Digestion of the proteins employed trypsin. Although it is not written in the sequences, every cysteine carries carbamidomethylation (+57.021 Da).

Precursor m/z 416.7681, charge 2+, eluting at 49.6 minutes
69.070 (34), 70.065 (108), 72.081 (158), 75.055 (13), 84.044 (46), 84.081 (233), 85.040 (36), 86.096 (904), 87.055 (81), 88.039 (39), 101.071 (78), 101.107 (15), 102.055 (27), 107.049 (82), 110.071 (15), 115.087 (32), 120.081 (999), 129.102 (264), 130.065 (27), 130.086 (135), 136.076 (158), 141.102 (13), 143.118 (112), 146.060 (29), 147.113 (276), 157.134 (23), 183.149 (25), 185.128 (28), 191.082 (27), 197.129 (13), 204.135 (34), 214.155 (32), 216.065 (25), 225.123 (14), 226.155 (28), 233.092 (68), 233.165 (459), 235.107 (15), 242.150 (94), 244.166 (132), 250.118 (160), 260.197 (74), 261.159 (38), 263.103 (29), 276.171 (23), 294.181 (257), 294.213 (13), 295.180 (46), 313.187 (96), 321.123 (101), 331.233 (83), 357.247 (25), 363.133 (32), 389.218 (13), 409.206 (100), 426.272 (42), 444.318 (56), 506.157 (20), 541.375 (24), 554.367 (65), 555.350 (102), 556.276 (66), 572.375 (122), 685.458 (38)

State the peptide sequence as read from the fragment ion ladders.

The precursor at m/z 416.7681 with charge 2+ has a neutral mass of 831.522 Da.

y ions, from the C-terminus, starting at water plus a proton (19.018):
y1 147.113: +128.095 = K
y2 260.197: +113.084 = L/I
y3 331.233: +71.036 = A
y4 444.318: +113.085 = L/I
y5 572.375: +128.057 = Q
y6 685.458: +113.083 = L/I
From the last y ion to the whole peptide (MH+): 147.07 = F

b series, read from the N-terminus, starting from a proton (1.007):
b2 261.159: +260.152 = a mass that would fit F + L/I
b3 389.218: +128.059 = Q

The peptide assignment is FIQLALK, for which the calculated mass is 831.522 Da. These steps cannot tell L from I.

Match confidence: high
Labelled peaks: 147.11 y1, 260.20 y2, 331.23 y3, 444.32 y4, 572.38 y5, 685.46 y6, 261.16 b2, 389.22 b3, 129.10 y1-H2O, 130.09 y1-NH3, 555.35 y5-NH3, 233.17 a2, 157.13 internal-LA-CO, 185.13 internal-LA, 214.16 internal-IQ-CO, 242.15 internal-IQ, 313.19 internal-QLA, 426.27 internal-IQLA, 84.04 Q-NH3 immonium, 84.08 K-NH3 immonium, 86.10 L/I immonium, 101.07 Q immonium, 101.11 K immonium, 120.08 F immonium